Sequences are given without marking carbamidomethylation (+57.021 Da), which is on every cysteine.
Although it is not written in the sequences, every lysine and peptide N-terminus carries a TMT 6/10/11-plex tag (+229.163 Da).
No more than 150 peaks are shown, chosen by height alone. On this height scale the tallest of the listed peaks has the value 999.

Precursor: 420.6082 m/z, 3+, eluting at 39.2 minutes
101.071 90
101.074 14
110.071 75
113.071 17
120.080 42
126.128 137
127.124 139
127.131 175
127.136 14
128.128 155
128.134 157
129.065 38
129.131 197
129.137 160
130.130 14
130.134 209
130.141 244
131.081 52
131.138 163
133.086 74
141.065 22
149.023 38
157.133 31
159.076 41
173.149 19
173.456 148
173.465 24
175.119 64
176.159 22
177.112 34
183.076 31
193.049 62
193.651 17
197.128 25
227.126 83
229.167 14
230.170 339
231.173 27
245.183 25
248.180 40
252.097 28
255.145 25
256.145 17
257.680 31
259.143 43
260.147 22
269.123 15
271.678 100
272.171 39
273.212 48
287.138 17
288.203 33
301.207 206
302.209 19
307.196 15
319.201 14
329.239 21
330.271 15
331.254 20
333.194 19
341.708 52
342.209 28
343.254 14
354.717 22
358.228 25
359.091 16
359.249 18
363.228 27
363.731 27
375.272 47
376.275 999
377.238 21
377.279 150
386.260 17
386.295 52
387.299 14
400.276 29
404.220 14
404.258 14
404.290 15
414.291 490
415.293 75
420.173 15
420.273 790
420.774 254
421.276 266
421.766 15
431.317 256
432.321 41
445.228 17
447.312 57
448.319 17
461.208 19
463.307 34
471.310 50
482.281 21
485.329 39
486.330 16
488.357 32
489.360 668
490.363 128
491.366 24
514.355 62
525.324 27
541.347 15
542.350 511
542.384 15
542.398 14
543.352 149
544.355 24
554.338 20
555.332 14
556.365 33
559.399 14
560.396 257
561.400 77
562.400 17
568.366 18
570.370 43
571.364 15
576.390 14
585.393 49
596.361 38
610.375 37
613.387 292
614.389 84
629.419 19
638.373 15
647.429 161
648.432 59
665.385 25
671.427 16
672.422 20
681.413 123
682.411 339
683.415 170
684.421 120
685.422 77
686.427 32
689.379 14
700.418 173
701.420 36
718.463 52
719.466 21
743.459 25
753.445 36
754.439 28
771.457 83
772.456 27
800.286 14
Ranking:
1) ALQASALK, 99%
Cleavages seen: 7 of 7
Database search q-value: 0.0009
Neutral mass: 1258.803 Da
Order not fixed by the main ion series: none
Peak annotations:
376.275	y1
489.360	y2
245.183	y2^2
560.396	y3
647.429	y4
718.463	y5
301.207	b1
414.291	b2
542.350	b3
613.387	b4
700.418	b5
771.457	b6
359.249	y1-17
542.384	y3-18
629.419	y4-18
525.324	b3-17
596.361	b4-17
682.411	b5-18
753.445	b6-18
273.212	a1
386.295	a2
514.355	a3
585.393	a4
672.422	a5
743.459	a6
131.081	int AS-28
141.065	int AS-18
159.076	int AS
101.071	immonium Q
230.170	tag ion
126.128	reporter ion
127.124	reporter ion
127.131	reporter ion
127.136	reporter ion
128.128	reporter ion
128.134	reporter ion
129.131	reporter ion
129.137	reporter ion
130.130	reporter ion
130.134	reporter ion
130.141	reporter ion
131.138	reporter ion
231.173	tag ion+i
302.209	b1+i
377.279	y1+i
387.299	a2+i
415.293	b2+i
490.363	y2+i
491.366	y2+2i
543.352	b3+i
544.355	b3+2i
561.400	y3+i
562.400	y3+2i
614.389	b4+i
648.432	y4+i
683.415	b5-18+i
684.421	b5-18+2i
685.422	b5-18+3i
701.420	b5+i
719.466	y5+i
772.456	b6+i

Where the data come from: The sample analysed here came from Homo sapiens. The sample: material: sperm from semen; clinical group: normal. Digest: trypsin. Instrument: Orbitrap Fusion, HCD.